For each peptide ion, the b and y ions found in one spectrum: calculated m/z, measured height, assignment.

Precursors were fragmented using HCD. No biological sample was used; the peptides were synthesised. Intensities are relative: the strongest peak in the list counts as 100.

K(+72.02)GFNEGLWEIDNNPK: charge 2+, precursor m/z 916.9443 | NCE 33
147.11 : 13 y1
244.17 : 84 y2
258.14 : 75 b2
358.21 : 26 y3
405.21 : 100 b3
415.21 : 2 y7^2
472.25 : 63 y4
519.26 : 21 b4
587.28 : 61 y5
648.30 : 20 b5
700.36 : 52 y6
705.32 : 5 b6
738.34 : 1 b12^2
795.37 : 2 b13^2
818.40 : 5 b7
829.41 : 59 y7
1004.48 : 2 b8
1015.48 : 91 y8
1128.57 : 18 y9
1133.53 : 5 b9
1185.59 : 58 y10
1246.61 : 1 b10
1314.63 : 20 y11
1428.68 : 16 y12
1575.74 : 6 y13
1632.77 : 7 y14

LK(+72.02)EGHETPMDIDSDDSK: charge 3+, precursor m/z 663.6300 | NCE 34
147.11 : 85 y1
234.14 : 100 y2
314.21 : 9 b2
349.17 : 13 y3
434.21 : 11 b7^2
548.26 : 8 b9^2
551.23 : 12 y5
666.26 : 32 y6
779.34 : 24 y7
867.42 : 14 b7
894.37 : 39 y8
1025.41 : 14 y9
1122.46 : 22 y10
1210.54 : 18 b10

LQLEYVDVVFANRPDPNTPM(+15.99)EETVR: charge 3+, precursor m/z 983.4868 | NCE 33
175.12 : 16 y1
242.15 : 100 b2
274.19 : 2 y2
355.23 : 17 b3
375.24 : 6 y3
484.28 : 7 b4
504.28 : 6 y4
595.28 : 2 y10^2
633.32 : 3 y5
647.34 : 4 b5
746.41 : 2 b6
779.37 : 3 y13^2
836.39 : 5 y14^2
861.44 : 2 b7
871.91 : 7 y15^2
877.41 : 3 y7
945.44 : 13 y16^2
978.46 : 3 y8
994.98 : 16 y17^2
1044.51 : 16 y18^2
1102.03 : 28 y19^2
1151.56 : 21 y20^2
1189.55 : 52 y10
1233.09 : 22 y21^2
1297.61 : 19 y22^2
1354.16 : 23 y23^2
1387.67 : 2 b24^2
1401.63 : 3 y12

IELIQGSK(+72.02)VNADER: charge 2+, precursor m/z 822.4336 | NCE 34
175.12 : 51 y1
243.13 : 100 b2
304.16 : 48 y2
356.22 : 54 b3
490.23 : 6 y4
604.27 : 14 y5
703.34 : 15 y6
903.45 : 9 y7
990.49 : 10 y8
1047.51 : 63 y9
1175.57 : 50 y10
1288.65 : 13 y11
1340.71 : 5 b12
1401.73 : 5 y12